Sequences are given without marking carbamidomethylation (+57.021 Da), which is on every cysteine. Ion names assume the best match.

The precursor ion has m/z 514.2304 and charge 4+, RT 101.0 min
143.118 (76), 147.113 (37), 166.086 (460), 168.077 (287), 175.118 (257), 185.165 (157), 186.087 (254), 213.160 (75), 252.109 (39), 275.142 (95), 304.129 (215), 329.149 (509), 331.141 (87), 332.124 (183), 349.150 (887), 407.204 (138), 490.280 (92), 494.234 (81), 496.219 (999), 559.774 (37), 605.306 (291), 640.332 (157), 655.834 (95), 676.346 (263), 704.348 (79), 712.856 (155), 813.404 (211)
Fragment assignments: 175.118: y1, 407.204: y7²⁺, 490.280: y4, 494.234: b4, 605.306: y5, 676.346: y6, 813.404: y7
Candidate sequences:
* INHEMEEETQHADALMR - 0.90
Modified residues: none | Monoisotopic mass: 2052.8993 Da | Share of listed intensity explained: 21% | Bond coverage: 6 of 16 | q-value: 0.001 | Precursor neutral mass: 2052.892 Da | Stretches of unproven order: I1-E4, M5-Q10, A14-M16

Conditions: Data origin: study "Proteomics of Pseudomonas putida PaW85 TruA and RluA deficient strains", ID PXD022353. Biological source: Pseudomonas putida KT2440. The sample: strain: PaW85 (KT2440 isogenic); material: whole cells; genotype: truA deletion; medium: M9 glucose + casamino acids; time: mid-log phase. Proteolytic enzyme: trypsin. Instrument = LTQ Orbitrap XL.